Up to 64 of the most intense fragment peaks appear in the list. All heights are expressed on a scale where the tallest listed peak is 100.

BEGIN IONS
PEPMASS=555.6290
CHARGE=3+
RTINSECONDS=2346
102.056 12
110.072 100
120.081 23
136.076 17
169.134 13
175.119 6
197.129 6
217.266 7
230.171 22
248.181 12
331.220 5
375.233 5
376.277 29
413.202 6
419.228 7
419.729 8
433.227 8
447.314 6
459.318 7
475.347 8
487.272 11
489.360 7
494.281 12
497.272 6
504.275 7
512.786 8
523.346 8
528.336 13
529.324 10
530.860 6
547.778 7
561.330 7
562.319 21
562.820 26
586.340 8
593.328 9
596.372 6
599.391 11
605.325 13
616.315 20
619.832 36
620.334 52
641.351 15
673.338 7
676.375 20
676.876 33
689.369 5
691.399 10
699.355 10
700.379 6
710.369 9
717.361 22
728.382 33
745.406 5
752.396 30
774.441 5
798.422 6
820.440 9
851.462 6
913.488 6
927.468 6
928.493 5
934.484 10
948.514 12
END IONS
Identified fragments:
- 175.119: y1
- 375.233: y3
- 504.275: y4
- 605.325: y5
- 752.396: y6
- 851.462: y7
- 948.514: y8
- 487.272: b2
- 616.315: b3
- 717.361: b4
- 913.488: b6
- 699.355: b4-H2O
- 331.220: a1
- 689.369: a4
- 102.056: imm. E
- 120.081: imm. F
- 230.171: whole tag
Candidate: [+229.1629]-EQETPVFTELSR
ID confidence: confident
Also possible: none close
Theoretical neutral mass: 1663.8620 Da; Matched intensity: 25%; Bonds covered: 9 of 11; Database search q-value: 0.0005; From protein: Kin17 DNA and RNA binding protein (Kin, A0ABK0L225); Protein's organism: Rattus norvegicus; Neutral mass: 1663.865 Da; Order not shown by the fragments: E1-Q2, L10-S11
Likely also present: [+229.1629]-LAGGYENVPTVDIHM[+15.9949]K[+229.1629], charge 4, m/z 555.31; its peaks: y1 376.277, b4 528.336, b5 691.399, b6 820.440, b7 934.484

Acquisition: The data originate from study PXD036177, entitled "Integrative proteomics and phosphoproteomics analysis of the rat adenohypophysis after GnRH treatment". The sample under study is from Rattus norvegicus. Protein digestion was performed with trypsin. The peptide ions were fragmented by HCD; the mass spectrometer was Q Exactive HF.